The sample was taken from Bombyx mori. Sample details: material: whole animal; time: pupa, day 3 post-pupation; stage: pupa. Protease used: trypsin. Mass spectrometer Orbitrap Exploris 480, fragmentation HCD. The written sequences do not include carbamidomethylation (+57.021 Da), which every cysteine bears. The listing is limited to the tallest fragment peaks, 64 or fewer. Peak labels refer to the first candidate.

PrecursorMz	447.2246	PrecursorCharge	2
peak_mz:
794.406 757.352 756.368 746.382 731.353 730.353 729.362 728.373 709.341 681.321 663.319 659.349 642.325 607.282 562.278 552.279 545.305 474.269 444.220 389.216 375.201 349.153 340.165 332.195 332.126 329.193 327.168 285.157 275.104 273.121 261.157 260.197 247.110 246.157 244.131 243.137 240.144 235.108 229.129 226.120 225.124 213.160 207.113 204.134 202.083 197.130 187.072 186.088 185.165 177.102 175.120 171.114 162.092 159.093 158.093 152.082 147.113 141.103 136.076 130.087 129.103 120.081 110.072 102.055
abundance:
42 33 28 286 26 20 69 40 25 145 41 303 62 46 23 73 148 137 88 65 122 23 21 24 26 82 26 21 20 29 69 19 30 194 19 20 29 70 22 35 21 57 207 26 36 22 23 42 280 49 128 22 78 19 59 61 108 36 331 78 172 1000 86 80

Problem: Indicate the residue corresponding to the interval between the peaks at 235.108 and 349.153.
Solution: Delta = 114.045; match: asparagine (N) (residue mass 114.043).

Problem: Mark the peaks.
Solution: 102.055 -> imm(E), 120.081 -> imm(F), 158.093 -> y1-NH3+, 171.114 -> internal-AV, 175.120 -> y1+, 186.088 -> internal-NA, 202.083 -> internal-SN, 207.113 -> a2+, 229.129 -> y2-NH3+, 235.108 -> b2+, 246.157 -> y2+, 273.121 -> internal-SNA, 285.157 -> internal-NAV, 332.126 -> b3-NH3+, 349.153 -> b3+, 375.201 -> y3+, 474.269 -> y4+, 545.305 -> y5+, 642.325 -> y6-NH3+, 659.349 -> y6+, 728.373 -> y7-H2O+, 729.362 -> y7-NH3+, 746.382 -> y7+

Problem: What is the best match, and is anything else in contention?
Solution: FSNAVEAR
Reliability: 90%
Likely also present: VIEYGANK [z=2] - 147.113 -> y1+, 213.160 -> b2+, 261.157 -> y2+, 332.195 -> y3+, 389.216 -> y4+, 552.279 -> y5+, 681.321 -> y6+, 794.406 -> y7+